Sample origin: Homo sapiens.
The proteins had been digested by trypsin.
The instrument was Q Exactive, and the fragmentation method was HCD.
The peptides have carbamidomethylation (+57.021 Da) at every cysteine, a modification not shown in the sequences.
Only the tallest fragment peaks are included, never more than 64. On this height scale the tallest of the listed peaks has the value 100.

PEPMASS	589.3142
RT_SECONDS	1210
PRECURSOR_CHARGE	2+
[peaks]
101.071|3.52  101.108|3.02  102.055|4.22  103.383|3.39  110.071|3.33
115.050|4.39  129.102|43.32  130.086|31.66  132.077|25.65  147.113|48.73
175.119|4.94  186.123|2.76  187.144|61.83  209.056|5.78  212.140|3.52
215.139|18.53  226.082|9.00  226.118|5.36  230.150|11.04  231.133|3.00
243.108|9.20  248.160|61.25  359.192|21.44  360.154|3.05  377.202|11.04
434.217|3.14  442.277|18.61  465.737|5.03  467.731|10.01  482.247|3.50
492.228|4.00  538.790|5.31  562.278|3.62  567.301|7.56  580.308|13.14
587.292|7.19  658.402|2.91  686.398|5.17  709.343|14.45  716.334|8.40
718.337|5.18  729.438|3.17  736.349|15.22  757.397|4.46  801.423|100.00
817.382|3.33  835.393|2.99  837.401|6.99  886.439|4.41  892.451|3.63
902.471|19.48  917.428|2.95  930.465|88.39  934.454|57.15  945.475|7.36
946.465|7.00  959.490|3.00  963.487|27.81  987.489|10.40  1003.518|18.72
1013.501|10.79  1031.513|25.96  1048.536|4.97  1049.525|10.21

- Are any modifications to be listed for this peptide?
  Modifications to report: none.

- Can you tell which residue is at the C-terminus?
  Lysine, K.

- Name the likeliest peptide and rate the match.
  1. TLARPFDETK (prob. 0.99)

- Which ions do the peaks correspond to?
  - imm. K, 101.108
- imm. E, 102.055
- y1-H2O+, 129.102
- y1-NH3+, 130.086
- y1+, 147.113
- a2+, 187.144
- b2+, 215.139
- y2-H2O+, 230.150
- y2-NH3+, 231.133
- y2+, 248.160
- y3-H2O+, 359.192
- internal PFD, 360.154
- y3+, 377.202
- b4+, 442.277
- b8++, 465.737
- y8++, 482.247
- y4+, 492.228
- y9++, 538.790
- precursor-H2O++, 580.308
- a6+, 658.402
- b6+, 686.398
- y6-H2O+, 718.337
- y6+, 736.349
- b7+, 801.423
- y7+, 892.451
- a8+, 902.471
- b8+, 930.465
- y8-H2O+, 945.475
- y8-NH3+, 946.465
- y8+, 963.487
- a9+, 1003.518
- b9-H2O+, 1013.501
- b9+, 1031.513
Another precursor seems to contribute: NQPQFQQMR (2+), giving y1+ 175.119, b2+ 243.108, y3+ 434.217, y4+ 562.278, y5+ 709.343, y6+ 837.401, y7+ 934.454